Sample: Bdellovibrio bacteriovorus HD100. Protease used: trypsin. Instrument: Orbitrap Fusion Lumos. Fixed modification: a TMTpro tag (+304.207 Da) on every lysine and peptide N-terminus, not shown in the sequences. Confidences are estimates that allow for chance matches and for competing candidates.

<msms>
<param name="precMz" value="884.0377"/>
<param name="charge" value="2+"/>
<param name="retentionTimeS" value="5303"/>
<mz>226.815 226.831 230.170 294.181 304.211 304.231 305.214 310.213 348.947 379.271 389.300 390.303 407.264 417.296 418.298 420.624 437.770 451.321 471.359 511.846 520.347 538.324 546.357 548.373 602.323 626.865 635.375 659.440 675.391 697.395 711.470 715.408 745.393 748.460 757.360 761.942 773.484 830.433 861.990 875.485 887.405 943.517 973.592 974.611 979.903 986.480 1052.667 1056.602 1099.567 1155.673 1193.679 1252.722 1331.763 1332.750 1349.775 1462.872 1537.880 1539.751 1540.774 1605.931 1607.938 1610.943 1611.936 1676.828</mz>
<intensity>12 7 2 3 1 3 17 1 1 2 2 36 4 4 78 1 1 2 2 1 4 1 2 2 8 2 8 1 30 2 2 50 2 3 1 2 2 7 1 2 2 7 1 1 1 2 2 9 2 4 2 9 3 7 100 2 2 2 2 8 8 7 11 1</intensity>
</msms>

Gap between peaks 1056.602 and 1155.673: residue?
A residue mass of 99.068, that of valine (V), matches the observed gap of 99.071.

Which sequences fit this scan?
IPPVLIDLPSVSGR (secure)

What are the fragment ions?
294.181	internal PPV
305.214	intact tag
310.213	internal PVL
390.303	a1
407.264	internal PPVL
418.298	b1
520.347	internal PPVLI
538.324	internal PVLID
602.323	y6
626.865	y12(2+)
635.375	internal PPVLID
675.391	y13(2+)
697.395	y7-H2O
711.470	b4
715.408	y7
830.433	y8
943.517	y9
1052.667	b7
1056.602	y10
1155.673	y11
1252.722	y12
1331.763	y13-H2O
1332.750	y13-NH3
1349.775	y13